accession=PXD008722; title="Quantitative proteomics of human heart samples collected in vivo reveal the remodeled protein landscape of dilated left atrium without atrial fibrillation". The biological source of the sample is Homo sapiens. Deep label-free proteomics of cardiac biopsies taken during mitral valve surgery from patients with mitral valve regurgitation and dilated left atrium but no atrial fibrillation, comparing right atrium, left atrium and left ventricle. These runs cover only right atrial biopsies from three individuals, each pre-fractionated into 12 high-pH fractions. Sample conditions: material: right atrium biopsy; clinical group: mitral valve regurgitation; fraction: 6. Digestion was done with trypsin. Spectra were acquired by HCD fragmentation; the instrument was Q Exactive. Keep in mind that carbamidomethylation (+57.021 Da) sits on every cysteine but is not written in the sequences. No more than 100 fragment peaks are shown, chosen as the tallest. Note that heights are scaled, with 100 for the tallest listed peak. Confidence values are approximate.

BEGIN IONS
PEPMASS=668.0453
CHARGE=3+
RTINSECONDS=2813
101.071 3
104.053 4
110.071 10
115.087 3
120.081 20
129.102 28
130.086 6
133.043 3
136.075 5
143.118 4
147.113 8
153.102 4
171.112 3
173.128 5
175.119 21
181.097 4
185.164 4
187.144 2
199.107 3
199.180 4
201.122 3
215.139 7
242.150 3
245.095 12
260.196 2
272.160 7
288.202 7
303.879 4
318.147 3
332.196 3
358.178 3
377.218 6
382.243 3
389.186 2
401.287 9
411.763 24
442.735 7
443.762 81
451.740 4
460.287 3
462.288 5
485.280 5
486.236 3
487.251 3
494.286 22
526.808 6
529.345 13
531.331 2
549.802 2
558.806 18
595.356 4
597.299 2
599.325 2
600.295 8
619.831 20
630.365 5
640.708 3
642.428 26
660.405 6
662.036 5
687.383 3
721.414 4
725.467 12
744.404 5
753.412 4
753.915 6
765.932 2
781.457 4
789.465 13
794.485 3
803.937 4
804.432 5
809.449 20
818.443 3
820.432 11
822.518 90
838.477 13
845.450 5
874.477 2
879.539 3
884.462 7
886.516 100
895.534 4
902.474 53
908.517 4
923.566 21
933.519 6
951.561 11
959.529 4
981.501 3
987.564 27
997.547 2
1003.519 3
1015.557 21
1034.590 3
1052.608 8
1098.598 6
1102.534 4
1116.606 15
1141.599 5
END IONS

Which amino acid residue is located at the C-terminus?
Arginine, R.

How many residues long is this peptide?
19 residues in total.

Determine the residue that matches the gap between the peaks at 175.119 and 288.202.
Difference 113.083, in line with leucine or isoleucine (L/I) (residue mass 113.084).

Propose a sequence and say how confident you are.
KLGM(ox)IAGGTGITPM(ox)LQLIR [confident]

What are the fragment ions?
* 101.071 = imm Q
* 104.053 = imm M
* 143.118 = int. LG-28
* 171.112 = int. LG
* 175.119 = y1
* 181.097 = int. TP-18
* 187.144 = int. IT-28
* 199.107 = int. TP
* 215.139 = int. IT
* 242.150 = int. LQ
* 245.095 = int. PM(ox)
* 272.160 = int. TGI
* 288.202 = y2
* 318.147 = int. LGM(ox)
* 358.178 = int. PM(ox)L
* 382.243 = b4-64
* 389.186 = int. M(ox)LQ
* 401.287 = y3
* 411.763 = y7-64^2
* 442.735 = b10-18^2
* 443.762 = y7^2
* 451.740 = b10^2
* 462.288 = y8-64^2
* 485.280 = y8-18^2
* 486.236 = int. PM(ox)LQ
* 494.286 = y8^2
* 529.345 = y4
* 549.802 = b12-18^2
* 558.806 = b12^2
* 599.325 = int. PM(ox)LQL
* 630.365 = b6
* 642.428 = y5
* 662.036 = p-18^3
* 687.383 = b7
* 725.467 = y6-64
* 744.404 = b8
* 781.457 = b9-64
* 789.465 = y6
* 822.518 = y7-64
* 838.477 = b10-64
* 845.450 = b9
* 874.477 = a10
* 884.462 = b10-18
* 886.516 = y7
* 902.474 = b10
* 923.566 = y8-64
* 951.561 = b11-64
* 987.564 = y8
* 997.547 = b11-18
* 1015.557 = b11
* 1052.608 = b12-64
* 1098.598 = b12-18
* 1116.606 = b12

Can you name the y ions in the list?
y1, y2, y3, y4, y5, y6, y7 and y8.